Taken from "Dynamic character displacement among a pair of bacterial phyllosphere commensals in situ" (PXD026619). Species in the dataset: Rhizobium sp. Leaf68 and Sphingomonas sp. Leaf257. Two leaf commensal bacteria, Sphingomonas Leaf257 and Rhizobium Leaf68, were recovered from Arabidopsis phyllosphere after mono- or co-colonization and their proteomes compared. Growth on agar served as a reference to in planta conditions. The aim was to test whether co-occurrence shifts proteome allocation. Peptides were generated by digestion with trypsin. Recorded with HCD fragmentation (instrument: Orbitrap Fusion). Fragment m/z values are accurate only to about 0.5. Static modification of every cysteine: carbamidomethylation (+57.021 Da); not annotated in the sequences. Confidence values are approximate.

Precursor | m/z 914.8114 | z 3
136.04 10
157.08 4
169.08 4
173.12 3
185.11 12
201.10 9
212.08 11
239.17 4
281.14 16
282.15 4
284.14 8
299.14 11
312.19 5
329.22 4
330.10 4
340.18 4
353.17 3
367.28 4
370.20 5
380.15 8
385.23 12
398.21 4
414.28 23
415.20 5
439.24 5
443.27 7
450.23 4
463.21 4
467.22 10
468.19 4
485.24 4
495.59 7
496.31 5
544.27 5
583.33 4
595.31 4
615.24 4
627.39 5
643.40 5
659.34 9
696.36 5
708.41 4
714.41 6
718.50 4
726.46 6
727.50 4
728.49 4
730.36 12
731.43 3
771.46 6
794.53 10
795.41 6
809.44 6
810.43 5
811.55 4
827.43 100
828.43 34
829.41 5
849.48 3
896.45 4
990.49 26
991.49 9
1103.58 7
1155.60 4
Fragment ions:
y3: 439.24
y5: 659.34
y6: 730.36
y7: 827.43
y8: 990.49
y9: 1103.58
y14++: 794.53
b2: 185.11
b3: 284.14
b4: 385.23
b6: 583.33
b7: 714.41
b11: 1155.60
b4-H2O: 367.28
b7-H2O: 696.36
y7++ or b8++: 414.28
imm(Y): 136.04
y6 isotope: 731.43
y7 isotope: 828.43
y8 isotope: 991.49
Proposed peptide: IAVTPTMISLQPNSVSLYPAGYYTR
Probability correct: 0.99
PTMs: none; Elemental formula: C125H196N30O37S; Explained intensity: 56%; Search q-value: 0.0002; Observed mass: 2741.412 Da; Order not shown by the fragments: I1-A2, P5-T6, I8-Q11, P12-S16, G21-Y22, Y23-R25